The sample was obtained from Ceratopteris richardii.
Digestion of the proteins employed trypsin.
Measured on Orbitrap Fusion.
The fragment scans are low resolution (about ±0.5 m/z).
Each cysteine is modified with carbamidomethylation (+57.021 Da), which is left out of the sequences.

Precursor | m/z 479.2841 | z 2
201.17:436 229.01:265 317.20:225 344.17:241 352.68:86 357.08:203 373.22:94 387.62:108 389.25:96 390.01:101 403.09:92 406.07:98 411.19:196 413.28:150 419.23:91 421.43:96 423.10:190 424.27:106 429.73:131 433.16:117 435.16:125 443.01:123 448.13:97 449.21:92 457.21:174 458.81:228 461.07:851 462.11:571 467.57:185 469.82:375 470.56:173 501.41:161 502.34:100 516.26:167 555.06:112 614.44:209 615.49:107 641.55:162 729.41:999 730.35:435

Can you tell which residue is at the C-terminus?
Lysine, i.e. K.

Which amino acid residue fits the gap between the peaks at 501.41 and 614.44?
The two peaks differ by 113.03; this matches leucine or isoleucine (L/I), residue mass 113.08.

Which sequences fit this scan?
DLDIIAGLK
Assignment confidence: 0.98

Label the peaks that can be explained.
317.20 is y_3+, 501.41 is y_5+, 614.44 is y_6+, 729.41 is y_7+, 229.01 is b_2+, 344.17 is b_3+, 457.21 is b_4+, 201.17 is a_2+, 469.82 is prec-H2O++, 615.49 is y_6+ iso1, 730.35 is y_7+ iso1

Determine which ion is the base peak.
For m/z 729.41, the assignment is y_7+: the last 7 residues (DIIAGLK), charge 1+.

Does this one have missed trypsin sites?
Zero missed sites.

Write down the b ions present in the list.
b2, b3 and b4.